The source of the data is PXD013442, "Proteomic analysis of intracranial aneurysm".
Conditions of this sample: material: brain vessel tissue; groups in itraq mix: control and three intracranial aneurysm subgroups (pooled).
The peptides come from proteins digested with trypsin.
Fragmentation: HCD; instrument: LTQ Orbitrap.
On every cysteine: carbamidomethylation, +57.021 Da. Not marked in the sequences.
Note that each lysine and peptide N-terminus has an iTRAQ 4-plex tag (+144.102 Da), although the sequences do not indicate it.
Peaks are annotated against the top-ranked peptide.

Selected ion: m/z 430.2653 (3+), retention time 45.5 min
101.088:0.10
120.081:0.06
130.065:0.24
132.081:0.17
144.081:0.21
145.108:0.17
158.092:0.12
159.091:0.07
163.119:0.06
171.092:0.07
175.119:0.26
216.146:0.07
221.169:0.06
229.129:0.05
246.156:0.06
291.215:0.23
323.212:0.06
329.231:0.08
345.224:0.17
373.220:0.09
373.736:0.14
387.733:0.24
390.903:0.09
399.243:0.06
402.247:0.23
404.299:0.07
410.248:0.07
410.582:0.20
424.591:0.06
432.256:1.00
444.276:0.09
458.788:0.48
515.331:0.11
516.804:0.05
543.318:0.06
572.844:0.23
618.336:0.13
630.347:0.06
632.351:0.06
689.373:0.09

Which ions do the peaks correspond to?
175.119: y1, 402.247: y3, 515.331: y4, 458.788: y6^2+, 373.220: b2, 323.212: b3^2+, 387.733: b4^2+, 444.276: b5^2+, 158.092: y1-17, 345.224: a2, 424.591: prec-17^3+, 145.108: tag ion

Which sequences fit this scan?
IDKELINR
Chance of being right: 99%

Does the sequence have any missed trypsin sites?
1, on the C-terminal side of K3.